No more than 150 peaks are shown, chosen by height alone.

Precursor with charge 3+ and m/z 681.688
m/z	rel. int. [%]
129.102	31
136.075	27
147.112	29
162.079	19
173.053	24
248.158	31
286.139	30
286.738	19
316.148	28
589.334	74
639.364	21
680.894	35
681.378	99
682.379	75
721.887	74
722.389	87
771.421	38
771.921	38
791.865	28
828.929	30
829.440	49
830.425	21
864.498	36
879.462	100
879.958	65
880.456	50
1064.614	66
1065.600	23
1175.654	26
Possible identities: {"DGITDVSYQSIFKPIMTK": "99%"}
Molecular formula: C92H147N21O29S
Calculated mass: 2042.0394 Da
Cleavages seen: 10 of 17
Organism: Caenorhabditis elegans
Measured neutral mass: 2042.042 Da
Residues whose order the peaks leave open: D1-G2, S7-Q9, S10-I11, F12-K13, P14-M16
Ions assigned:
| m/z | ion |
|---|---|
| 129.102 | y1-18 |
| 136.075 | immonium Y |
| 147.112 | y1 |
| 173.053 | b2 |
| 248.158 | y2 |
| 286.139 | b3 |
| 316.148 | internal-TDV |
| 589.334 | y5 |
| 721.887 | y12^2+ |
| 722.389 | y12^2+ isotope |
| 771.421 | y13^2+ |
| 771.921 | y13^2+ isotope |
| 828.929 | y14^2+ |
| 864.498 | y7 |
| 879.462 | y15^2+ |
| 879.958 | y15^2+ isotope |
| 880.456 | y15^2+ 2nd isotope |
| 1064.614 | y9 |
| 1175.654 | y10-17 |

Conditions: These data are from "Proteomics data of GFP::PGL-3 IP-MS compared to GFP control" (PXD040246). Sample origin: Caenorhabditis elegans. The sample was digested using trypsin. Fragmentation: HCD; instrument: Orbitrap Exploris 480.